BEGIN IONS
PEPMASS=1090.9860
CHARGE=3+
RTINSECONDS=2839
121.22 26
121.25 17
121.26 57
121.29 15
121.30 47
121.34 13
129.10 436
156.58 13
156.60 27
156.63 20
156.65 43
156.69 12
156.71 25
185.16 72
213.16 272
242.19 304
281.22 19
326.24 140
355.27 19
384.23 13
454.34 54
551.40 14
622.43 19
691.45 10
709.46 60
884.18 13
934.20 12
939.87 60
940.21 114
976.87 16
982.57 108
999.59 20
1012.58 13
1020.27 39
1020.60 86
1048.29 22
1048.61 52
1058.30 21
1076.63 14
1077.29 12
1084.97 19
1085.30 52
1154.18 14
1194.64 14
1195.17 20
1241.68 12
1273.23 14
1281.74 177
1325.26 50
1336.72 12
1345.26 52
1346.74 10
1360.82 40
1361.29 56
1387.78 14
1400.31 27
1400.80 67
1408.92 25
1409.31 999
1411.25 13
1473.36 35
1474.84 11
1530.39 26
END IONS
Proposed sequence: VLLKPASPGTGLIAGNTIRAVLEAAGVRDIVAK
Estimated probability: 90%
Mods: none; Theoretical neutral mass: 3269.9187 Da; Cleavages seen: 9 of 32; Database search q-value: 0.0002; Taxon: Akkermansia muciniphila; Neutral mass: 3269.936 Da; Order not fixed by the main ion series: V1-L2, P8-T10, G11-I13, A14-E23, A24-K33
Peaks accounted for: {"y1-H2O+": 129.10, "a2+": 185.16, "b2+": 213.16, "internal LK": 242.19, "b3+": 326.24, "internal LLK": 355.27, "internal KPAS": 384.23, "b4+": 454.34, "b5+": 551.40, "b6+": 622.43, "b7-H2O+": 691.45, "b7+": 709.46, "y10-NH3+": 982.57, "y10+": 999.59, "y20++": 1012.58, "y31+++": 1020.27, "y31+++ 13C": 1020.60, "p-H2O+++": 1084.97, "p-NH3+++": 1085.30, "y23++": 1154.18, "y26-NH3++": 1273.23, "y26++": 1281.74, "y27++": 1325.26, "y29-H2O++": 1400.31, "y29-NH3++": 1400.80, "y29++": 1409.31, "y30++": 1473.36}

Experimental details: The origin of the sample is Akkermansia muciniphila ATCC BAA-835. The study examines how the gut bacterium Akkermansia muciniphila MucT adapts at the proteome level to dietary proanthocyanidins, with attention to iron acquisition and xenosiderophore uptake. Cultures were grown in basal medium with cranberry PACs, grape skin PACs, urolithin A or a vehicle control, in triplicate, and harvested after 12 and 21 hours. Conditions of this sample: strain: MucT (ATCC BAA-835); material: cells; medium: basal medium; treatment: vehicle control; time: 12 h. Cleavage enzyme: trypsin. Spectra were acquired by HCD fragmentation; the instrument was Orbitrap Exploris 480.